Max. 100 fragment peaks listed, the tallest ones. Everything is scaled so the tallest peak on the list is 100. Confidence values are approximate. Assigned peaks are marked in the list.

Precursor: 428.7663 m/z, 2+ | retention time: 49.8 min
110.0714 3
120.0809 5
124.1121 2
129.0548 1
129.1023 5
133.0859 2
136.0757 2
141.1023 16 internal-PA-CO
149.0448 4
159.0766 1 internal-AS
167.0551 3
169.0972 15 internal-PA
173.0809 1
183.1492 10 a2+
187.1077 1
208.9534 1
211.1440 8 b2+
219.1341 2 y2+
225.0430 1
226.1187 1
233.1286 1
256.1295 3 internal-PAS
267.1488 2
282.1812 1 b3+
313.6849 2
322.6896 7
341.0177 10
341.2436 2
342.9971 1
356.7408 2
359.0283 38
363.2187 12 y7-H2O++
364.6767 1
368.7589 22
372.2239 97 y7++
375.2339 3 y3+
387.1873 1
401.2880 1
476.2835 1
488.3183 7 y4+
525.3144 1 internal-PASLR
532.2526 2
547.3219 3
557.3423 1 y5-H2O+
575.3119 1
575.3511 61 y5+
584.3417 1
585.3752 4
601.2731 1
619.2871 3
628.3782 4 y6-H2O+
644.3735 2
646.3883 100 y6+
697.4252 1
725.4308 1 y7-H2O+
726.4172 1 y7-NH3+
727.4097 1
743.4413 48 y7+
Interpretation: LPASLRTV
Assignment confidence: firm, 99%
Formula: C38H69N11O11 | Intensity explained: 73% | Bonds covered: 6 of 7 | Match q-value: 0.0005 | Source protein: Arginine/serine-rich protein 1 (RSRP1, Q9BUV0) | Position in protein: 197-204 | Neutral mass: 855.518 Da

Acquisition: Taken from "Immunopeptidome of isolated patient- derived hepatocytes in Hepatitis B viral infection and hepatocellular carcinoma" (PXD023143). The origin of the sample is Homo sapiens. The sample: extract: HLA-I bound peptides (immunoprecipitation). Proteolytic digestion was not part of the sample preparation. Acquisition: HCD on Orbitrap Fusion Lumos.